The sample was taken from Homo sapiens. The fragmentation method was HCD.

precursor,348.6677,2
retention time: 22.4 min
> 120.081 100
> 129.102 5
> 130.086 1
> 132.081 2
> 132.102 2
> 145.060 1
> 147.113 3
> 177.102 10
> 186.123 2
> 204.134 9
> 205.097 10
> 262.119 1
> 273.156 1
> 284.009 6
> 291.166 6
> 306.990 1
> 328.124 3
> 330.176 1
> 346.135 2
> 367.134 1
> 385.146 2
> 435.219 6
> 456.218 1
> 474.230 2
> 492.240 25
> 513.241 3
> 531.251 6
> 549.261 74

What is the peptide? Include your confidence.
FGGSGSGK
Conf.: 99%
Other candidates: none

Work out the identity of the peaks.
147.11 -> y1, 204.13 -> y2, 291.17 -> y3, 435.22 -> y5, 492.24 -> y6, 549.26 -> y7, 205.10 -> b2, 262.12 -> b3, 129.10 -> y1-H2O, 130.09 -> y1-NH3, 186.12 -> y2-H2O, 273.16 -> y3-H2O, 330.18 -> y4-H2O, 474.23 -> y6-H2O, 531.25 -> y7-H2O, 177.10 -> a2, 145.06 -> int. GS, 120.08 -> immonium F

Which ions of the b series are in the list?
b2 and b3.

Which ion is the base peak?
You are looking at immonium F at m/z 120.081, which corresponds to the immonium ion of phenylalanine.

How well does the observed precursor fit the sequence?
Theory gives m/z 348.6692; the error is then -4.3 ppm.

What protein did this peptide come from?
Mitochondrial import inner membrane translocase subunit Tim13 (TIMM13, Q9Y5L4), residues 9 to 16.